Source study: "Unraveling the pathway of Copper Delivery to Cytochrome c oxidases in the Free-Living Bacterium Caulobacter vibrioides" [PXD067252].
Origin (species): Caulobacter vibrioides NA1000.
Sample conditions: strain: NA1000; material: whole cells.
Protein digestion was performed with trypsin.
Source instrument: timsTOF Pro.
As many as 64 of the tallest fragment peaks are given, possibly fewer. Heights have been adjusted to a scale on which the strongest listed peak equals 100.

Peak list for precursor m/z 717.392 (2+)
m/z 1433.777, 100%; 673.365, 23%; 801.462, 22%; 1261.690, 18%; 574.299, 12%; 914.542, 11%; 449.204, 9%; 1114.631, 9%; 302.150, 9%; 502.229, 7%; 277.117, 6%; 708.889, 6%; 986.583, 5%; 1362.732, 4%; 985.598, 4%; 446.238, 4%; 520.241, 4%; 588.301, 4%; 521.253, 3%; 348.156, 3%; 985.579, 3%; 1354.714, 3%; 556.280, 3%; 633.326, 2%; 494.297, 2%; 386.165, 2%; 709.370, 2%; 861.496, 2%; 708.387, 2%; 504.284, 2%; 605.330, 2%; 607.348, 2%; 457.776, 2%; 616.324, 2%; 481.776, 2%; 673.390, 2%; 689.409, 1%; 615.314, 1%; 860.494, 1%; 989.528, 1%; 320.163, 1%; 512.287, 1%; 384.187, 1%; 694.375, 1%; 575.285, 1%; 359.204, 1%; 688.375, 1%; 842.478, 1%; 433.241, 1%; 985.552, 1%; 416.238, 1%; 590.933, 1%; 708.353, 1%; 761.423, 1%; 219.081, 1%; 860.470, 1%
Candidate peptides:
1. ATFEALKVQSSPR, probability 99%
Modifications: none
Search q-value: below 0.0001
Taxon: Caulobacter vibrioides
Precursor neutral mass: 1432.769 Da
Residues whose order the peaks leave open: S11-R13
Labelled peaks: internal FE = 277.117 | b3-H2O = 302.150 | b3 = 320.163 | internal FEA = 348.156 | y3 = 359.204 | y4 = 446.238 | b4 = 449.204 | y8(2+) = 457.776 | b5-H2O = 502.229 | b5 = 520.241 | y5-H2O = 556.280 | y5 = 574.299 | a6 = 605.330 | b6-H2O = 615.314 | b6 = 633.326 | y6 = 673.365 | p-H2O(2+) = 708.387 | p-NH3(2+) = 708.889 | b7 = 761.423 | y7 = 801.462 | b8-H2O = 842.478 | b8 = 860.494 | y8 = 914.542 | y9 = 985.579 | y10 = 1114.631 | y11 = 1261.690 | y12 = 1362.732 | p = 1433.777